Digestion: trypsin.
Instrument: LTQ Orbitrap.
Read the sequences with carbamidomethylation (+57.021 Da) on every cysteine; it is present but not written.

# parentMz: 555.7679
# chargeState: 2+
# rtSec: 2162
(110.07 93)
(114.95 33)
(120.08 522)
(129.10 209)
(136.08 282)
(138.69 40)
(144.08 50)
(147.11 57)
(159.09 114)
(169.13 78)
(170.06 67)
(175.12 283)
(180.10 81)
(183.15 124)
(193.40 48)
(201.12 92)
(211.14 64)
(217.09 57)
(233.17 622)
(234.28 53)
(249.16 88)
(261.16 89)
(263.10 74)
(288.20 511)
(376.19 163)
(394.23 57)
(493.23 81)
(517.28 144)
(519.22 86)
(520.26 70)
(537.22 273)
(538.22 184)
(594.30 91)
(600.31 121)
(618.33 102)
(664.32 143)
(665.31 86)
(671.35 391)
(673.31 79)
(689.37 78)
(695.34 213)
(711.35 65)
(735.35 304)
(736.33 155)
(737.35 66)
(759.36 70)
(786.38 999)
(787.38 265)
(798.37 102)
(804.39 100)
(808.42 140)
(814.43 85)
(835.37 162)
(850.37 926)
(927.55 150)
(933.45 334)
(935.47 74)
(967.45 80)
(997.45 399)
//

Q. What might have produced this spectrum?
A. IFDAM[Oxidation]NDLR
Match probability: 0.99

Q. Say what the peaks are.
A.
120.08 imm(F)
175.12 y(1)
233.17 a(2)
261.16 b(2)
288.20 y(2)
376.19 b(3)
517.28 y(4)
600.31 y(5)-CH4SO
664.32 y(5)
735.35 y(6)
786.38 y(7)-CH4SO
850.37 y(7)
933.45 y(8)-CH4SO
997.45 y(8)

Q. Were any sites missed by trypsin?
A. Missed cleavages: none.

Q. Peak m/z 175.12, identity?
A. The peak at m/z 175.12 comes from y(1), that is, the last residue (R), charge 1+.